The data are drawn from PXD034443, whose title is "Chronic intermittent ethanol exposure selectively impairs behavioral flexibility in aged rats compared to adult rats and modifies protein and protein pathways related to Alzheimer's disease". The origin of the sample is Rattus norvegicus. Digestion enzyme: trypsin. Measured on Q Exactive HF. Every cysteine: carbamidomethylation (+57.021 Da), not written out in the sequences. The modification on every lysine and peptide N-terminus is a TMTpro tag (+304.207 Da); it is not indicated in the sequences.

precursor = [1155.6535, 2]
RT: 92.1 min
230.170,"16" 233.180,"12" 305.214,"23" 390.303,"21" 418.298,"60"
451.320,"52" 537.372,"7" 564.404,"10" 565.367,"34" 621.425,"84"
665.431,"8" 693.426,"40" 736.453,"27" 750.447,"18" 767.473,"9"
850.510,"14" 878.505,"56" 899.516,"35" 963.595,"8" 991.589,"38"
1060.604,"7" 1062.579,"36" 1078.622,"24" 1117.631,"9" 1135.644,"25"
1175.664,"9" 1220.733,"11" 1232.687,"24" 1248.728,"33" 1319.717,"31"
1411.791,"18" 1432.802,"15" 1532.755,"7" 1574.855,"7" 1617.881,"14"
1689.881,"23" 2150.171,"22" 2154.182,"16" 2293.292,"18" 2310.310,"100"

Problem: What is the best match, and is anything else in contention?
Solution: LFQGQLSGLYYDGLK, probability 99%

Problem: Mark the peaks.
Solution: 451.320 y1, 564.404 y2, 621.425 y3, 736.453 y4, 899.516 y5, 1062.579 y6, 1175.664 y7, 1232.687 y8, 1319.717 y9, 1432.802 y10, 1617.881 y12, 418.298 b1, 565.367 b2, 693.426 b3, 750.447 b4, 878.505 b5, 991.589 b6, 1078.622 b7, 1135.644 b8, 1248.728 b9, 1411.791 b10, 1574.855 b11, 1689.881 b12, 1060.604 b7-H2O, 1117.631 b8-H2O, 390.303 a1, 537.372 a2, 665.431 a3, 850.510 a5, 963.595 a6, 1220.733 a9, 2310.310 precursor, 305.214 whole tag

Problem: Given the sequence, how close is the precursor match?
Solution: Calculated m/z 1155.6531 implies an error of +0.3 ppm.